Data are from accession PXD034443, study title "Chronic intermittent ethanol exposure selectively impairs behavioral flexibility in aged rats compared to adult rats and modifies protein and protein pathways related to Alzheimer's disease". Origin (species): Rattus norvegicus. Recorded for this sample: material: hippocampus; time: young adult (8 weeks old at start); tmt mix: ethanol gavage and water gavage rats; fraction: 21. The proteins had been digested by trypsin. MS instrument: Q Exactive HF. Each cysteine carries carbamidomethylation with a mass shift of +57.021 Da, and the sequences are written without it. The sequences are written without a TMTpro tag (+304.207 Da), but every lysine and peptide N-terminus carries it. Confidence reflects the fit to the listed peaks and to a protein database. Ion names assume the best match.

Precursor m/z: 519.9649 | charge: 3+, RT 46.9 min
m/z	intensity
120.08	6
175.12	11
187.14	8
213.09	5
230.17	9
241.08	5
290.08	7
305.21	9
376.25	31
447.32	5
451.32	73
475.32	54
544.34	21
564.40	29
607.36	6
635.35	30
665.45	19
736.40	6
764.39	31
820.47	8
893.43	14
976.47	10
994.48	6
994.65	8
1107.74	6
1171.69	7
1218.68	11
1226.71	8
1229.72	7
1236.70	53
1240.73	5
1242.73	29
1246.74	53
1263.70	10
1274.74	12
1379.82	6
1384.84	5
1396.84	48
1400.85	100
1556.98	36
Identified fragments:
tag ion	305.21
b(1)	376.25
a(2)	447.32
y(1)	451.32
b(2)	475.32
y(2)	564.40
a(3)	607.36
b(3)	635.35
y(3)	665.45
a(4)	736.40
b(4)	764.39
b(5)	893.43
b(6)-H2O	976.47
b(6)	994.48
Possible peptides:
* AVCEETLK	0.99
Modified residues: only the fixed ones | Formula: C55[13C]14H118N12[15N]4O21S | Monoisotopic mass: 1556.8729 Da | Precursor error: -0.0 ppm | Share of listed intensity explained: 40% | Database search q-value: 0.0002 | Protein match: Citramalyl-CoA lyase, mitochondrial (Clybl, Q5I0K3) | Protein positions: 179-186 | Organism: Rattus norvegicus | Observed mass: 1556.873 Da | Stretches of unproven order: none